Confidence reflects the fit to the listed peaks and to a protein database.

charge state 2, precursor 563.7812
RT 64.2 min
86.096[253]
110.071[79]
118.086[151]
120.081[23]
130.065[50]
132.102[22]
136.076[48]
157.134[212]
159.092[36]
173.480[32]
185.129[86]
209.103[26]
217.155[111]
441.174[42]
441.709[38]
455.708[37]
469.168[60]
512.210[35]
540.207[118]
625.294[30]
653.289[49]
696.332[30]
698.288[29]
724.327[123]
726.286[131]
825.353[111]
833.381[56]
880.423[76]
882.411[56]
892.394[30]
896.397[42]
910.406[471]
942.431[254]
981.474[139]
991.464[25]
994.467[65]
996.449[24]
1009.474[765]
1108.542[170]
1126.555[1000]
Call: ALSEDHAWVV [99%]
Calculated mass: 1125.5455 Da
Error: +2.1 ppm
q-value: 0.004
Protein match: Menin (MEN1, O00255)
Residues whose order the peaks leave open: A1-L2, S3-H6
Fragment matches: imm(L/I) = 86.096; imm(H) = 110.071; y1 = 118.086; a2 = 157.134; imm(W) = 159.092; b2 = 185.129; internal HA = 209.103; y2 = 217.155; b8++ = 455.708; internal SEDH = 469.168; a6 = 625.294; b6 = 653.289; a7 = 696.332; b7 = 724.327; a8 = 882.411; b8-H2O = 892.394; b8 = 910.406; y8 = 942.431; a9 = 981.474; b9-H2O = 991.464; b9 = 1009.474; precursor = 1126.555

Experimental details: The sample was prepared from Homo sapiens. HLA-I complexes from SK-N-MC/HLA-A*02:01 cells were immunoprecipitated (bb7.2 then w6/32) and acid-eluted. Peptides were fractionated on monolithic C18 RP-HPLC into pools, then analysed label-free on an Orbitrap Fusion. Recorded for this sample: run type: fraction series; strain: SK-N-MC expressing HLA-A*02:01; material: cells; health: Ewing sarcoma; treatment: untreated; extract: HLA class I peptides (bb7.2 immunoprecipitation); fraction: 3. No protease digestion was performed before the peptides were measured. MS used: Orbitrap Fusion.